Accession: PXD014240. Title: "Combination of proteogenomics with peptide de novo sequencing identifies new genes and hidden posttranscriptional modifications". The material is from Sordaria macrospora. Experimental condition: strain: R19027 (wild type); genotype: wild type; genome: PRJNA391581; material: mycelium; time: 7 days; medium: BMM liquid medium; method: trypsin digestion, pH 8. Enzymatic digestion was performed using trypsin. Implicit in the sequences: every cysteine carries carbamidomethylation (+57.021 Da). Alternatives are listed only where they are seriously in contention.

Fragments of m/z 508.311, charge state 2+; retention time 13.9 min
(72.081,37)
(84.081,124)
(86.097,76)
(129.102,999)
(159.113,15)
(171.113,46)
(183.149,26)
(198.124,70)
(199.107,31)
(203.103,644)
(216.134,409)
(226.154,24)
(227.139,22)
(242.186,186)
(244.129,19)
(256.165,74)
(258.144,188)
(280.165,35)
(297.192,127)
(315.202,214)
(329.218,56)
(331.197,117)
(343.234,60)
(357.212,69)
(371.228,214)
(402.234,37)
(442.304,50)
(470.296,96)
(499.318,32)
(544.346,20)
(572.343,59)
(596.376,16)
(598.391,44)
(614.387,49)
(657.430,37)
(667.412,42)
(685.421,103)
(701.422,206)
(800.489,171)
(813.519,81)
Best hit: SKVSGLLKPS
P(correct): 0.99
Modifications: none
Calculated monoisotopic mass: 1014.6073 Da
Cleavages seen: 6 of 9
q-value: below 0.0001
From protein: Importin N-terminal domain-containing protein (SMACR_02502, A0A8S8ZG42)
Location: 1062-1071
Precursor neutral mass: 1014.607 Da
Order taken from the database: S1-K2, G5-L6, P9-S10
Fragment annotation: 203.103 = y2, 216.134 = b2, 315.202 = b3, 371.228 = int(SGLL), 701.422 = y7, 258.144 = int(SGL), 242.186 = int(LK), 800.489 = y8, 297.192 = b3-H2O, 84.081 = imm(K-NH3), 331.197 = y3, 685.421 = b7, 813.519 = b8, 86.097 = imm(L/I), 198.124 = b2-H2O, 357.212 = int(VSGL), 572.343 = b6, 614.387 = y6, 171.113 = int(GL), 667.412 = b7-H2O, 657.430 = a7, 72.081 = imm(V), 402.234 = b4, 199.107 = b2-NH3, 226.154 = int(KP), 544.346 = a6, 244.129 = int(VSG), 596.376 = y6-H2O